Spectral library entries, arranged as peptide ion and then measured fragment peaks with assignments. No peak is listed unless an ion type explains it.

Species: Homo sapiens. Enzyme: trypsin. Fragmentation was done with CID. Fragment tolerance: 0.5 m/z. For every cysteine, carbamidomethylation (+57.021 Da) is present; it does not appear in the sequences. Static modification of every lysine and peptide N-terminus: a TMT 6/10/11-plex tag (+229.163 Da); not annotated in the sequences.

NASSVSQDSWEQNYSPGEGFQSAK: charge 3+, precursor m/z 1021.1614
-----
376.2 : 0.247 (y(1)+)
447.4 : 0.114 (y(2)+)
502.3 : 0.195 (b(3)+)
534.2 : 0.124 (y(3)+)
575.4 : 1.000 (y(9)++)
619.1 : 0.729 (y(10)++)
662.4 : 0.284 (y(4)+)
688.2 : 0.253 (b(5)+)
809.6 : 0.098 (y(5)+)
821.7 : 0.168 (y(13)++)
832.0 : 0.171 (b(13)++)
866.4 : 0.580 (y(6)+)
867.3 : 0.264 (y(6)+ isotope)
886.4 : 0.124 (b(7)-NH3+ or y(14)++)
903.3 : 0.104 (b(7)+)
913.3 : 0.896 (b(14)++)
957.4 : 0.403 (b(15)++)
1098.8 : 0.108 (b(18)++)
1127.1 : 0.136 (b(19)++)
1131.6 : 0.134 (y(9)-H2O+)
1149.7 : 0.611 (y(9)+)
1150.6 : 0.371 (y(9)+ isotope)
1187.7 : 0.183 (y(19)++)
1236.6 : 0.500 (y(10)+)
1280.4 : 0.104 (y(21)++)
1291.5 : 0.216 (b(10)+)
1292.5 : 0.190 (b(10)+ isotope)
1420.8 : 0.210 (b(11)+)
1421.7 : 0.141 (b(11)+ isotope)
1825.9 : 0.185 (b(14)+)
1827.0 : 0.174 (b(14)+ isotope)
1913.0 : 0.377 (b(15)+)
1914.1 : 0.487 (b(15)+ isotope)
-----
Confidence: firm

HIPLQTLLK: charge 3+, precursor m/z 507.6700
-----
352.3 : 0.035 (y(4)++)
376.2 : 0.291 (y(1)+)
377.2 : 0.033 (y(1)+ isotope)
407.3 : 0.037 (y(5)-H2O++)
409.8 : 0.204 (b(5)++)
416.3 : 0.025 (y(5)++)
451.4 : 1.000 (b(6)-H2O++)
460.3 : 0.276 (b(6)++)
480.2 : 0.076 (b(2)+)
489.4 : 0.502 (y(2)+)
490.3 : 0.106 (y(2)+ isotope)
501.8 : 0.374 (precursor-H2O+++)
517.3 : 0.085 (b(7)++)
573.5 : 0.258 (b(8)++)
602.5 : 0.071 (y(3)+)
603.5 : 0.013 (y(3)+ isotope)
690.4 : 0.047 (b(4)+)
691.3 : 0.026 (b(4)+ isotope)
703.5 : 0.096 (y(4)+)
704.5 : 0.031 (y(4)+ isotope)
818.4 : 0.024 (b(5)+)
831.5 : 0.013 (y(5)+)
-----
Confidence: firm

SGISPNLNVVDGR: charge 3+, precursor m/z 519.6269
-----
232.2 : 0.046 (y(2)+)
347.2 : 0.125 (y(3)+)
446.2 : 0.634 (y(4)+)
447.2 : 0.101 (y(4)+ isotope)
449.9 : 0.329 (b(7)++)
492.5 : 0.327 (y(9)++)
506.8 : 0.228 (b(8)++)
513.8 : 0.155 (precursor-H2O+++)
545.3 : 0.140 (y(5)+)
546.2 : 0.035 (y(5)+ isotope)
556.4 : 1.000 (b(9)++)
574.3 : 0.272 (b(4)+)
575.4 : 0.061 (b(4)+ isotope)
659.3 : 0.175 (y(6)+)
660.2 : 0.062 (y(6)+ isotope)
785.4 : 0.132 (b(6)+)
898.5 : 0.057 (b(7)+)
-----
Confidence: firm